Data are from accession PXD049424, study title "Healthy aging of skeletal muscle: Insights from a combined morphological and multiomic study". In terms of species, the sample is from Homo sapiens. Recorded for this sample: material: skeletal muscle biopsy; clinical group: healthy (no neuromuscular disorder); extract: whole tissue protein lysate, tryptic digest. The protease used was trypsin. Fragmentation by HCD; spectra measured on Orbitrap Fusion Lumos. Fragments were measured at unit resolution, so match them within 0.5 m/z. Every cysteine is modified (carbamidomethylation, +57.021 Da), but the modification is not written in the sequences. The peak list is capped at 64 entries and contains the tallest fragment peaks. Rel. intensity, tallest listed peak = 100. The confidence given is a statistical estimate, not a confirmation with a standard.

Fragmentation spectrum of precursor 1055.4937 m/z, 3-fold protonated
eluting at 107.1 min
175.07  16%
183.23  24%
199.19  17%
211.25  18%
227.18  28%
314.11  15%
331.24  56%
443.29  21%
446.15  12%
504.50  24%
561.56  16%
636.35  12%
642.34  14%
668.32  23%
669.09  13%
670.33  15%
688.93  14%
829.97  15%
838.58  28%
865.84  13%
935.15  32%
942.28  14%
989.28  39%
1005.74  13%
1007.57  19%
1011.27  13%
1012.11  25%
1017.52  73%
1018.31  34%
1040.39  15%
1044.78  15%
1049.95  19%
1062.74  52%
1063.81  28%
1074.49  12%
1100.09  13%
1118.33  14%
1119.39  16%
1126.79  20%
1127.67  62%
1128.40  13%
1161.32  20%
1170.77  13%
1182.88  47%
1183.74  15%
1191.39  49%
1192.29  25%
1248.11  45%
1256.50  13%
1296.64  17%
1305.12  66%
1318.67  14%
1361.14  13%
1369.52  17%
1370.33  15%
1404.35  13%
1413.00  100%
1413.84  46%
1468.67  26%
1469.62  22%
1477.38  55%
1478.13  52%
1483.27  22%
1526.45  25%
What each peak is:
175.07: y1
183.23: a2
211.25: b2
314.11: y2-NH3
331.24: y2
446.15: y3
504.50: y8^2
642.34: a6
668.32: y12^2
670.33: b6
829.97: y15-H2O^2
935.15: b16-H2O^2
989.28: y17^2
1007.57: y8
1040.39: b9
1062.74: y18^2
1127.67: y19^2
1191.39: y20^2
1248.11: y21^2
1305.12: y22^2
1369.52: y23^2
1404.35: y24-H2O^2
1413.00: y24^2
1468.67: y25-H2O^2
1477.38: y25^2
1526.45: y26^2
Candidate: LPESENLQEFWDN[+0.9840]LIGGVDMVTDDDRR - leaning; alternatively LPESENLQ[+0.9840]EFWDNLIGGVDMVTDDDRR - doubtful
These differ only in where the modification sits.
Neutral mass: 3163.459 Da